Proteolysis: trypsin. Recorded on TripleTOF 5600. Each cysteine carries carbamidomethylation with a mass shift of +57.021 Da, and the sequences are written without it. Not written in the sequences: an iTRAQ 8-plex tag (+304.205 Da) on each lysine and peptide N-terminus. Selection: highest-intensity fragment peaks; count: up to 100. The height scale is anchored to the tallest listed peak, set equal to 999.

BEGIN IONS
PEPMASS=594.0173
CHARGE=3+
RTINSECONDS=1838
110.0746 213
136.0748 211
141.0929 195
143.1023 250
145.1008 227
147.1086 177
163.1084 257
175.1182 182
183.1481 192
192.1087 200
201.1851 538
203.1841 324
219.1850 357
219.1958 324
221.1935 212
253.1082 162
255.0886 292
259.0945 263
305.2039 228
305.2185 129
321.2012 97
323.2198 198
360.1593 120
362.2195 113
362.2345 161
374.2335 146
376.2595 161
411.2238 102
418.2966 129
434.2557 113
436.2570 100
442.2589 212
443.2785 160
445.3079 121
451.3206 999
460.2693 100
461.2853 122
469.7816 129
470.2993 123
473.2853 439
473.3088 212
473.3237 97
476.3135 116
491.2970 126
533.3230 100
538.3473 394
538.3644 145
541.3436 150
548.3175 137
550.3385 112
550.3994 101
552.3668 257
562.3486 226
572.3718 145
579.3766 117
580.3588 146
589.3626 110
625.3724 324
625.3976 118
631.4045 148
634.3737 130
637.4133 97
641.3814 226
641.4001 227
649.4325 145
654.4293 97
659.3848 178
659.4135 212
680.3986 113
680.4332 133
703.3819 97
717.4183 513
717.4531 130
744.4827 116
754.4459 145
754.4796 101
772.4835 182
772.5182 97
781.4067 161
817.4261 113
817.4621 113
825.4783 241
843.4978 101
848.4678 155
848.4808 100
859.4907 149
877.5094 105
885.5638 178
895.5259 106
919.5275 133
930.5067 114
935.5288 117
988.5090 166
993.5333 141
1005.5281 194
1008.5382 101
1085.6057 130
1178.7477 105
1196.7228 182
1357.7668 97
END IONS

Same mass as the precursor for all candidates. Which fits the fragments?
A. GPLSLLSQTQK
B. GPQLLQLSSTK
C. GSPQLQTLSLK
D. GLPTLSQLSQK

A, i.e. GPLSLLSQTQK. Matched fragment ions of the b and y series: 9 for A, 3 for B, 2 for C and 4 for D.

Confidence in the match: firm, 99%
Identified fragments: 451.3206: y1, 579.3766: y2, 680.4332: y3, 895.5259: y5, 362.2345: b1, 572.3718: b3, 659.4135: b4, 772.4835: b5, 885.5638: b6, 562.3486: y2-NH3, 877.5094: y5-H2O, 641.4001: b4-H2O, 754.4796: b5-H2O, 631.4045: a4, 744.4827: a5, 305.2185: whole tag